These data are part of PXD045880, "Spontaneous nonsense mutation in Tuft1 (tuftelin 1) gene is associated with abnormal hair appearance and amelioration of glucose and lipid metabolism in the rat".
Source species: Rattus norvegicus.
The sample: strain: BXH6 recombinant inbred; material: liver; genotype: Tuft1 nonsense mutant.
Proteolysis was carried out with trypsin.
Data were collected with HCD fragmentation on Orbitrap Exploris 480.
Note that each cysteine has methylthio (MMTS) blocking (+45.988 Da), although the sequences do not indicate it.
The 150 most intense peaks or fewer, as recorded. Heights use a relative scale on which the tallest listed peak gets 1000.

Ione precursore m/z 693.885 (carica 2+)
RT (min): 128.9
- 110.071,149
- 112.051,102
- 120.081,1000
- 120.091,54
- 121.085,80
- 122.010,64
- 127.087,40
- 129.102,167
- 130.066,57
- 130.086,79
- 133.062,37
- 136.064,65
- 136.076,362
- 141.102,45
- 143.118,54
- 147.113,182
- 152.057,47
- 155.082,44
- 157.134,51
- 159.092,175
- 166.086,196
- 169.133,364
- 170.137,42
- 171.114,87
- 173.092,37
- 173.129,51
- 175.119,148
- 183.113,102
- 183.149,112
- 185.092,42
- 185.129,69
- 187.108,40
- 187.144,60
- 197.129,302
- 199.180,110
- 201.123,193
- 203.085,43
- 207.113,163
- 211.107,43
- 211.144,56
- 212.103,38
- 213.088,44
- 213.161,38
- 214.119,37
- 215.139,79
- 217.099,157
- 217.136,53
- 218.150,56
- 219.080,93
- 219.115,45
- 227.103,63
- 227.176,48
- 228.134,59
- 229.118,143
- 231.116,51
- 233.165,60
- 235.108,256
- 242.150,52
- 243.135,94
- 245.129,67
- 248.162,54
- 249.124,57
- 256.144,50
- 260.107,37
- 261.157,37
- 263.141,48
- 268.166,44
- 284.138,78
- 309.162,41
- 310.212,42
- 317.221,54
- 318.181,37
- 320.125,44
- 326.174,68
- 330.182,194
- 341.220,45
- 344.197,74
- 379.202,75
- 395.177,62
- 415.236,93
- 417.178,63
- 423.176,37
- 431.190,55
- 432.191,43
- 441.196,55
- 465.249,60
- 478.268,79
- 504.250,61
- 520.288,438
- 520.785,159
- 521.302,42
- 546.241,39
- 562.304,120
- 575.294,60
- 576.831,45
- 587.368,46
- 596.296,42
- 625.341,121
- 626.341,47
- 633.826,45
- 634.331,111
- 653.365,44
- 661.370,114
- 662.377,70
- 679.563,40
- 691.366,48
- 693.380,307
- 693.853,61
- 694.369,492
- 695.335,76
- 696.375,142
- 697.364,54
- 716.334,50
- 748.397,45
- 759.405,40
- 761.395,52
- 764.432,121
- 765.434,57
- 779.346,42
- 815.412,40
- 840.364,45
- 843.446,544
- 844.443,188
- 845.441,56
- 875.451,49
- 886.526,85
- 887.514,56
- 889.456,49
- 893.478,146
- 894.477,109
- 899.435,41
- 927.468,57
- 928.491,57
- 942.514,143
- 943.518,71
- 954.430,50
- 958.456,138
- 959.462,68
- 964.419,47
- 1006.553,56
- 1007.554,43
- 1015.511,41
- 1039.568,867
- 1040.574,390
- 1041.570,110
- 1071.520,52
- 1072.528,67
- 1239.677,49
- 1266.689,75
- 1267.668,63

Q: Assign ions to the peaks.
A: Imm-F = 120.081, Imm-F 13C = 121.085, y1-H2O = 129.102, y1-NH3 = 130.086, y1 = 147.113, a2 = 207.113, b2-H2O = 217.099, b2 = 235.108, y2 = 248.162, internal LPV = 310.212, internal VFA = 318.181, b3-H2O = 330.182, internal PVF = 344.197, y3 = 379.202, internal PVFA = 415.236, internal VFAF = 465.249, y4 = 478.268, y9 2+ = 520.288, internal PVFAF = 562.304, y10 2+ = 576.831, y5 = 625.341, y5 13C = 626.341, internal PVFAFV = 661.370, internal PVFAFV 13C = 662.377, y6 = 696.375, y7 = 843.446, y7 13C = 844.443, y7 13C2 = 845.441, y8 = 942.514, y8 13C = 943.518, y9 = 1039.568, y9 13C = 1040.574, y9 13C2 = 1041.570, y11 = 1239.677

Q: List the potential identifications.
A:
* FSLPVFAFVMTK | probable

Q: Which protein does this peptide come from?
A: eEF1A lysine and N-terminal methyltransferase (Mettl13, A0A8I5ZV13), residues 200 to 211.